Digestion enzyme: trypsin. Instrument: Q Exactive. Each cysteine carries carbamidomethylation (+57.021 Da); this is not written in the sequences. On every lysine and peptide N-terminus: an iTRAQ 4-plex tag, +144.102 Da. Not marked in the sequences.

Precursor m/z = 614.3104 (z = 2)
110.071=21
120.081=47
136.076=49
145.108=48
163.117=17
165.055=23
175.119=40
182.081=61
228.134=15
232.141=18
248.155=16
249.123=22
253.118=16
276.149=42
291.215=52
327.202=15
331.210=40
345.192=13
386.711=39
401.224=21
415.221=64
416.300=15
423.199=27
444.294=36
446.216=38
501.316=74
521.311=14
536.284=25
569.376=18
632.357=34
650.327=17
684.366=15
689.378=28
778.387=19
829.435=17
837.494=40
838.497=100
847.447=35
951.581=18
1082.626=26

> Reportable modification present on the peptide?
None to report.

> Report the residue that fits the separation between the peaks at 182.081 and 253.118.
Taking the difference yields 71.037, in agreement with alanine (A), residue mass 71.037.

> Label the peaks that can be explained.
182.081	y1+ +Y
253.118	y2+ +A
232.141	b1+ +S
331.210	b2+ +V
444.294	b3+ +I
501.316	b4+ +G
632.357	b5+ +M
689.378	b6+ +G
847.447	b8+ +TG
829.435	b8-H2O+
416.300	a3+
401.224	internal VIGM
136.076	immonium Y
145.108	intact tag

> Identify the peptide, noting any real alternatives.
SVIGMGTGAGAY
ID confidence: very strong, 99%

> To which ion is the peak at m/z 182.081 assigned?
The peak at m/z 182.081 comes from y1+, that is, the last residue (Y), charge 1+.

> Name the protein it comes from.
Protein NDRG1 (Ndrg1, Q62433), residues 133 to 144.

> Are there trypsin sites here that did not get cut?
Count: 0.

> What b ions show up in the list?
b1, b2, b3, b4, b5, b6 and b8.